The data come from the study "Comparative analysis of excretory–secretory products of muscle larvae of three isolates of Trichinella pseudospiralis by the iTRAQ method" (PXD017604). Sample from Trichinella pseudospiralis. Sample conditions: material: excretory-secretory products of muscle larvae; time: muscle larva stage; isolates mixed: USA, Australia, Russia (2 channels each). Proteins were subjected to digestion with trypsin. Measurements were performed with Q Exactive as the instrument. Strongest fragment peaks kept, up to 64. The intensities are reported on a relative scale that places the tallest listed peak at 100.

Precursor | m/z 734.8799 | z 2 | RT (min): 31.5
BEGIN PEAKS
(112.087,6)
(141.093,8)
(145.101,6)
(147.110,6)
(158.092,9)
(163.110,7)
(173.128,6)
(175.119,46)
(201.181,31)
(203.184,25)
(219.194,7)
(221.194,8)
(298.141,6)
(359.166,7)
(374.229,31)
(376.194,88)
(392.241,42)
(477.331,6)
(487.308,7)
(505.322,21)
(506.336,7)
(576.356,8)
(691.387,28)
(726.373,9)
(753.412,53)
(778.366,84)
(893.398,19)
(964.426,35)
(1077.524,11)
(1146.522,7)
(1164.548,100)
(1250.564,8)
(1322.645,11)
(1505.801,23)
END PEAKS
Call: [+304.2054]-SIADSLSDSNR
Probability: 0.99
Mods: an iTRAQ 8-plex tag on the N-terminus | Formula: C52[13C]7H101N18[15N]O24 | Calculated monoisotopic mass: 1467.7472 Da | Mass error: -1.3 ppm | Bonds covered: 6 of 10 | Observed mass: 1467.745 Da
Annotated peaks: y1 at 175.119; y3 at 376.194; y7 at 778.366; y8 at 893.398; y9 at 964.426; y10 at 1077.524; b1 at 392.241; b2 at 505.322; b3 at 576.356; b4 at 691.387; y1-NH3 at 158.092; y3-NH3 at 359.166; b2-H2O at 487.308; a2 at 477.331; p-NH3++ at 726.373; imm(R-NH3) at 112.087